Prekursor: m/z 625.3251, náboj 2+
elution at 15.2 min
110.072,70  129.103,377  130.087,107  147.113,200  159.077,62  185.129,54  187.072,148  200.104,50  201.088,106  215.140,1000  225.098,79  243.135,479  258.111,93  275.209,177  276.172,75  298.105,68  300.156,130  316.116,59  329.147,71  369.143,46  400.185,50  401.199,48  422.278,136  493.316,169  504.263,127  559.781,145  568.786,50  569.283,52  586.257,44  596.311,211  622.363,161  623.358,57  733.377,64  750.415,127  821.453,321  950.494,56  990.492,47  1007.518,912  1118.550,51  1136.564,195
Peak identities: {"129.103": "y1-H2O", "130.087": "y1-NH3", "147.113": "y1", "159.077": "int(EG-CO)", "187.072": "int(EG)", "200.104": "int(AQ)", "201.088": "int(EA)", "215.140": "a2", "243.135": "b2", "258.111": "int(QE)", "275.209": "y2", "276.172": "int(FK)", "298.105": "int(EGE-H2O)", "300.156": "b3", "316.116": "int(EGE)", "329.147": "int(EAQ)", "400.185": "int(AQEA)", "422.278": "y3", "493.316": "y4", "504.263": "y9++", "559.781": "y10-H2O++", "568.786": "y10++", "569.283": "y10++ 13C", "622.363": "y5", "750.415": "y6", "821.453": "y7", "950.494": "y8", "990.492": "y9-NH3", "1007.518": "y9", "1118.550": "y10-H2O", "1136.564": "y10"}
Candidate: LEGEAQEAFKK (prob. 99%)
PTMs: none
Formula: C55H88N14O19
Monoisotopic mass: 1248.6350 Da
Error: +0.5 ppm
Share of listed intensity explained: 90%
Bond coverage: 10 of 10
Observed mass: 1248.636 Da
Stretches of unproven order: none

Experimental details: Digestion was done with trypsin. The fragments were produced by HCD.